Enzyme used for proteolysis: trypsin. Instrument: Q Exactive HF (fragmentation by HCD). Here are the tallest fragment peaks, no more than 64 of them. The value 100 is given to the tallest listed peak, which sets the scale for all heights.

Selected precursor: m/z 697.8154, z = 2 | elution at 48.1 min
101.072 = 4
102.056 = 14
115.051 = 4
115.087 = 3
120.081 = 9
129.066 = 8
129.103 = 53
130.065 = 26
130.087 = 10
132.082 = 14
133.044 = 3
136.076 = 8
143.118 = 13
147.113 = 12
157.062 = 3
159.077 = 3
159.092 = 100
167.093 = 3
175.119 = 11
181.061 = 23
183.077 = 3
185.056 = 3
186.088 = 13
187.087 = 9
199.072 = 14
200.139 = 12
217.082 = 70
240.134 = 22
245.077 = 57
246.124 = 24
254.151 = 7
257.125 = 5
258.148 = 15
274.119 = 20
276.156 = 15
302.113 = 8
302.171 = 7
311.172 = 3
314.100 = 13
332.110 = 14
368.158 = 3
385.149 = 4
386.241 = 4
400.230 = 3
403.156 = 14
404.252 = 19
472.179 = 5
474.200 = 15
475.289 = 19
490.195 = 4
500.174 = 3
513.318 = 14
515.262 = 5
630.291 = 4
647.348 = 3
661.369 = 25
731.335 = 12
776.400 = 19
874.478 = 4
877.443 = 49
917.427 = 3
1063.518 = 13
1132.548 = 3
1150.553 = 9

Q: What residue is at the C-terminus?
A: It is lysine (K).

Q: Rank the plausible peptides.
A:
1. DESWTDWAKEK 0.99

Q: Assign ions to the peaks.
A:
imm(W) 159.092
a2 217.082
b2 245.077
y1-H2O 129.103
y7 877.443
y5 661.369
internal-SW-CO 246.124
internal-SW 274.119
y3 404.252
y4 475.289
y6 776.400
y2-H2O 258.148
y2 276.156
internal-TDWA 474.200
imm(E) 102.056
b3 332.110
b3-H2O 314.100
y8 1063.518
y1 147.113
internal-AK 200.139
y1-NH3 130.087
y9 1150.553
internal-DW 302.113
internal-WAKE 515.262
y3-H2O 386.241
internal-SWTD 490.195
b4-H2O 500.174
y9-H2O 1132.548

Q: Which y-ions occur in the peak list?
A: y1, y2, y3, y4, y5, y6, y7, y8 and y9.

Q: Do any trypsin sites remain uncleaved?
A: Missed cleavages: 1; C-terminal to K9.

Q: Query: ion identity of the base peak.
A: The peak at m/z 159.092 comes from imm(W), that is, the immonium ion of tryptophan.